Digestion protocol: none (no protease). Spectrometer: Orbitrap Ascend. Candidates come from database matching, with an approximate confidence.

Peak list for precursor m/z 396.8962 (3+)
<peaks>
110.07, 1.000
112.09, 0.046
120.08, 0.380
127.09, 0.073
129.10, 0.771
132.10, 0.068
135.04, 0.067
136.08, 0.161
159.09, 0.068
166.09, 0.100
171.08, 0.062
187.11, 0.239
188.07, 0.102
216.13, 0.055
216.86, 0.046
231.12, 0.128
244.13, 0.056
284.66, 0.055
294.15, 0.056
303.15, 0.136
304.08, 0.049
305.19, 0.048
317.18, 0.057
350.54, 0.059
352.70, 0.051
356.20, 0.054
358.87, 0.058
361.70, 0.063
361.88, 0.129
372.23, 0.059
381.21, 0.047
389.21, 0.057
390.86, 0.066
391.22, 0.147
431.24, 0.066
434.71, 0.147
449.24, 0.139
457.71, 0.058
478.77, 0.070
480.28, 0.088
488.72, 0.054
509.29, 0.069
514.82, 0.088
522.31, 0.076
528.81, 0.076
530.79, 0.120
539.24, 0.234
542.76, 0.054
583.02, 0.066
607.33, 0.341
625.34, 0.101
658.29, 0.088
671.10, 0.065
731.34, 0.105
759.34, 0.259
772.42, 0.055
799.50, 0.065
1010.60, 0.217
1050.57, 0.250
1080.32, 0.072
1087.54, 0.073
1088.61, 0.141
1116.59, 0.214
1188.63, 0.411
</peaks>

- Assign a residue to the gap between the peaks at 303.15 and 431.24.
  The gap equals 128.09 and corresponds to lysine (K), which has a residue mass of 128.09.

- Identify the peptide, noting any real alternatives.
  * KTSEAKIKHF [0.99]

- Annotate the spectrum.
  110.07 imm H, 120.08 imm F, 159.09 b3++, 166.09 y1, 303.15 y2, 317.18 b3, 372.23 y6++, 391.22 precursor-NH3+++, 431.24 y3, 480.28 y8++, 530.79 y9++